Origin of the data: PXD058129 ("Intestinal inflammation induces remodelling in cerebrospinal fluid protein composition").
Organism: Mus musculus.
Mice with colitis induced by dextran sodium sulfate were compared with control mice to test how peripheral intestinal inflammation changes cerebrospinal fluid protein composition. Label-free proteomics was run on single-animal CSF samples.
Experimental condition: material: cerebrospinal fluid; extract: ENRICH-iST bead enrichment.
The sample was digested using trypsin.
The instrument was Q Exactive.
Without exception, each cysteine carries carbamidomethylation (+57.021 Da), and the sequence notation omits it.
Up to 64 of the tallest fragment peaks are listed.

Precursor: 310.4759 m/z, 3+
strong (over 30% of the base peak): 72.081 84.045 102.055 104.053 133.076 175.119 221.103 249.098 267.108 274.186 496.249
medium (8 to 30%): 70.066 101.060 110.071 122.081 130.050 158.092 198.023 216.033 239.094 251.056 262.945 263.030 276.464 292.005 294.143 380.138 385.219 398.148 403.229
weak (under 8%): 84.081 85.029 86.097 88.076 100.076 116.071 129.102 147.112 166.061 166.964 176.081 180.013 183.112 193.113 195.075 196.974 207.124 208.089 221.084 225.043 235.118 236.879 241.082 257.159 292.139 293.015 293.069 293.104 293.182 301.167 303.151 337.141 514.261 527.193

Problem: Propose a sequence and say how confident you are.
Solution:
1) EHMEEVR, probability 0.99

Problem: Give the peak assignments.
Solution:
y1 +R: 175.119
y2 +V: 274.186
y3 +E: 403.229
b2 +EH: 267.108
b3 +M: 398.148
b4 +E: 527.193
y1-17: 158.092
y2-17: 257.159
y3-18: 385.219
y3-18^2: 193.113
y4-18: 514.261
b2-18: 249.098
b3-18: 380.138
a1: 102.055
immonium V: 72.081
immonium E-18: 84.045
immonium M: 104.053
immonium H: 110.071

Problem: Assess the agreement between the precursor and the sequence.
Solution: The theoretical value, m/z 310.4764, yields a relative error of -1.5 ppm.

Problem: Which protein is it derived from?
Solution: Apolipoprotein E (Apoe, P08226), residues 244 to 250.

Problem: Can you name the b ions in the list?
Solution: b2, b3 and b4.

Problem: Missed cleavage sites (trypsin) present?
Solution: No site was missed.